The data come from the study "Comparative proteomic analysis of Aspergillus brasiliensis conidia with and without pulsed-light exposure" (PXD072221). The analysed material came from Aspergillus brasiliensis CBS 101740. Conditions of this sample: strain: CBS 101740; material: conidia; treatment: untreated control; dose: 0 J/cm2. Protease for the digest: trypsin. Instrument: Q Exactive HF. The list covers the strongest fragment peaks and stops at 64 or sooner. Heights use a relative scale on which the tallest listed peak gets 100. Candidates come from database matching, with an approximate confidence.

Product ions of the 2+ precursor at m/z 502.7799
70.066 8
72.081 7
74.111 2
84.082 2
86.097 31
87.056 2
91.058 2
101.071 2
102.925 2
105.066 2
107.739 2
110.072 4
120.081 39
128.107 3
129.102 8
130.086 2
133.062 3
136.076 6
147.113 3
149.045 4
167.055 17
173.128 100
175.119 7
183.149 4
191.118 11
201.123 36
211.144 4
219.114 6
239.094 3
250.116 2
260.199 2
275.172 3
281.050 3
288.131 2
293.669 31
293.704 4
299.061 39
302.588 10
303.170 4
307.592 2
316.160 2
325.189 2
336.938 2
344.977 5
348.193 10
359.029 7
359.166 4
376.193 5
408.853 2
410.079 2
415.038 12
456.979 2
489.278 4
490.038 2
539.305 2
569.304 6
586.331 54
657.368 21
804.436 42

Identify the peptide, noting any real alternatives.
SIFAPINSR
Confidence: high

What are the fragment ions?
173.13 [a2] | 586.33 [y5] | 804.44 [y7] | 120.08 [imm(F)] | 201.12 [b2] | 293.67 [y5^2] | 86.10 [imm(L/I)] | 657.37 [y6] | 191.12 [internal-FA-CO] | 348.19 [b3] | 70.07 [imm(P)] | 175.12 [y1] | 219.11 [internal-FA] | 569.30 [y5-NH3] | 376.19 [y3] | 183.15 [internal-PI-CO] | 489.28 [y4] | 211.14 [internal-PI] | 359.17 [y3-NH3] | 87.06 [imm(N)] | 325.19 [internal-PIN]

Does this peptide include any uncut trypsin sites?
The peptide contains none.

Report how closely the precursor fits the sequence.
The calculated value is m/z 502.7798, and the resulting error is +0.2 ppm.